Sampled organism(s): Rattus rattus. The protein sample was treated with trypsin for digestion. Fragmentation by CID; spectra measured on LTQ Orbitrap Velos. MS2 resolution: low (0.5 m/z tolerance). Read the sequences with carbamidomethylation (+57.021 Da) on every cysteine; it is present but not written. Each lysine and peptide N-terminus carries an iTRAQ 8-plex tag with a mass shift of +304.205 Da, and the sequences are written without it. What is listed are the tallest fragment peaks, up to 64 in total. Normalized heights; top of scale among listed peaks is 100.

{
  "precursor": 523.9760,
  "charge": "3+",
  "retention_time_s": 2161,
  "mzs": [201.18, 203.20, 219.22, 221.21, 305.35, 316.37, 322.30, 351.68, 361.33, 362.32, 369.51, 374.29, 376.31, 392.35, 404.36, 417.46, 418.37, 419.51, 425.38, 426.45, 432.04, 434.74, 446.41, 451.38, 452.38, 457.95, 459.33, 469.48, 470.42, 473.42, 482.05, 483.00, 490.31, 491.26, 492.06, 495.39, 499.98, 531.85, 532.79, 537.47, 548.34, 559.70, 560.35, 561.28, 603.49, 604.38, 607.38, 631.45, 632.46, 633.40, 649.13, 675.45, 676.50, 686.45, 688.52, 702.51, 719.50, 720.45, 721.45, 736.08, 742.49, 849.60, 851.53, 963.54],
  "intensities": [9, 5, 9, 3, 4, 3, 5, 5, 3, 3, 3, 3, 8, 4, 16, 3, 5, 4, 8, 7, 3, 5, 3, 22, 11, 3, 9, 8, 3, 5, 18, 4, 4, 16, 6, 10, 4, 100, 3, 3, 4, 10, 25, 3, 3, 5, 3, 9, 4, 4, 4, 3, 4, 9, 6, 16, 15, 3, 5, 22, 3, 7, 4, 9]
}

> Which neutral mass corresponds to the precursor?
It comes to 1568.906 Da, via (m/z − 1.00728) × 3.

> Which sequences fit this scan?
VNLAM[Oxidation]NVGK
Confidence: 99%

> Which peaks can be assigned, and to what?
y1 451.38
y3 607.38
y4 721.45
y4^2+ 361.33
b1 404.36
b3 631.45
b4 702.51
b5 849.60
b5^2+ 425.38
b6 963.54
b7^2+ 531.85
b8^2+ 560.35
a1 376.31
a3 603.49
b3 13C 632.46

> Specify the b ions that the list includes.
b1, b3, b4, b5, b6, b7 and b8.

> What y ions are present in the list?
y1, y3 and y4.